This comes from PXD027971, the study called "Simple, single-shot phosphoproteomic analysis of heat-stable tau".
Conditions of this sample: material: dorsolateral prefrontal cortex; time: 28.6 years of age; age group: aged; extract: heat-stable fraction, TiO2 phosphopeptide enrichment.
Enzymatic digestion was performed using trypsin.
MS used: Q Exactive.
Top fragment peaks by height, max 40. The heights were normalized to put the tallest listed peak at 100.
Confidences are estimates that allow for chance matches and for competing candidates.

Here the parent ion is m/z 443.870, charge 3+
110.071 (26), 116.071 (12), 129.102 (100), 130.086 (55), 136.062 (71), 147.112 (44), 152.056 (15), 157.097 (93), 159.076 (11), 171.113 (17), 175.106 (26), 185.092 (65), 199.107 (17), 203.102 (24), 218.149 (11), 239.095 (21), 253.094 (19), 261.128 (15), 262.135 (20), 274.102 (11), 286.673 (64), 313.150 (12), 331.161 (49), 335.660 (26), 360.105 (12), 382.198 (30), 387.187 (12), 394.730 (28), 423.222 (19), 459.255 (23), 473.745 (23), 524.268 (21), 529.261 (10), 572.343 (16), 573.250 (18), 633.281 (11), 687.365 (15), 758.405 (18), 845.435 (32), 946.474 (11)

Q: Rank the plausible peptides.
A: SPTTSADLKS[+79.9663]DK
Match confidence: 0.99

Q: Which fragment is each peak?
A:
y1: 147.112
y2: 262.135
y5++: 335.660
y10++: 573.250
b2: 185.092
b4: 387.187
y1-H2O: 129.102
y1-NH3: 130.086
y3-H3PO4: 331.161
y4-H3PO4: 459.255
y5-H3PO4: 572.343
y5-H3PO4++: 286.673
y6-H3PO4: 687.365
y7-H3PO4: 758.405
y8-H3PO4: 845.435
y8-H3PO4++: 423.222
y9-H3PO4: 946.474
y9-H3PO4++: 473.745
y10-H3PO4++: 524.268
a2: 157.097
int SA: 159.076
int PT-CO: 171.113
int TT-CO: 175.106
int PT: 199.107
int TT: 203.102
int SAD: 274.102

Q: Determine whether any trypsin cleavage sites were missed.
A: Yes, 1: after K9.